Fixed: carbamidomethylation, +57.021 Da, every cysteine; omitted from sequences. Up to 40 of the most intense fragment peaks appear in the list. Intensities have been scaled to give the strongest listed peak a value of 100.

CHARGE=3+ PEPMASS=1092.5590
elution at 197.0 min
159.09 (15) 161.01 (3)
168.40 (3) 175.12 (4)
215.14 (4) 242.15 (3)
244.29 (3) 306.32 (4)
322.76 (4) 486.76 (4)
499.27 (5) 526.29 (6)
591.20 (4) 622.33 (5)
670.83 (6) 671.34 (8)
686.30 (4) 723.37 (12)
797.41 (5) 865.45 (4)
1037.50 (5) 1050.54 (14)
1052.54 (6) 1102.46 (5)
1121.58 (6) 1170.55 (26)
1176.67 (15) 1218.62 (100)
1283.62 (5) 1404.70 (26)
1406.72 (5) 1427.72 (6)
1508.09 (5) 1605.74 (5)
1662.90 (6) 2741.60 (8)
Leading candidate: LGAWAGEGTAGGAALGALSFLWPAGGAAATGGLGYR
Estimated confidence: 90%
Elemental formula: C149H223N41O43
Monoisotopic mass: 3274.6523 Da
Error: +0.9 ppm
Bond coverage: 12 of 35
Protein: Immunity-related GTPase family Q protein (IRGQ, Q8WZA9)
Position in protein: 560-595
Protein's organism: Homo sapiens
Annotation: 159.09 = imm. W | 175.12 = y1 | 242.15 = b3 | 499.27 = b5 | 622.33 = y6 | 723.37 = y7 | 865.45 = y9 | 1050.54 = y12 | 1121.58 = y13 | 1170.55 = b14 | 1218.62 = y14 | 1283.62 = b15 | 1404.70 = y15

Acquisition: Species sampled: Homo sapiens. Sample details: strain: HEK-293; material: cells; method: Q Exactive shotgun LC-MS/MS. Protein digestion was performed with trypsin. MS2 fragmentation method: HCD.